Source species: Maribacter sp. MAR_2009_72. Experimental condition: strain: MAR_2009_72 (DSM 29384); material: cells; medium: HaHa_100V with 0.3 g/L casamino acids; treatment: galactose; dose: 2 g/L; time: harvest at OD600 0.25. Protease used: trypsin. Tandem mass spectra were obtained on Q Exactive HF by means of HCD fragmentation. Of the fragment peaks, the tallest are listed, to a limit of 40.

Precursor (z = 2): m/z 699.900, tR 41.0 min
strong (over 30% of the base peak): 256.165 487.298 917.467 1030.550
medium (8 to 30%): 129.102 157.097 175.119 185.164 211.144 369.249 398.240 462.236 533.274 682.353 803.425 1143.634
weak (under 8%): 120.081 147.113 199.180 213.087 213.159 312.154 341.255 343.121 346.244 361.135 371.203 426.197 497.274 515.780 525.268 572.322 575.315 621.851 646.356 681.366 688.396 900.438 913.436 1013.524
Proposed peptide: GVVILNDLNDAKK - 99%
Modified residues: none | Molecular formula: C61H107N17O20 | Monoisotopic mass: 1397.7878 Da | Bond coverage: 9 of 12
Fragment assignments: 256.17 b3, 1030.55 y9, 917.47 y8, 129.10 a2, 1143.63 y10, 369.25 b4, 157.10 b2, 185.16 VI-CO internal, 803.43 y7, 688.40 y6, 341.26 a4, 213.16 VI internal, 147.11 y1, 572.32 y10++, 515.78 y9++, 900.44 y8-NH3, 575.32 y5, 621.85 y11++, 1013.52 y9-NH3, 346.24 y3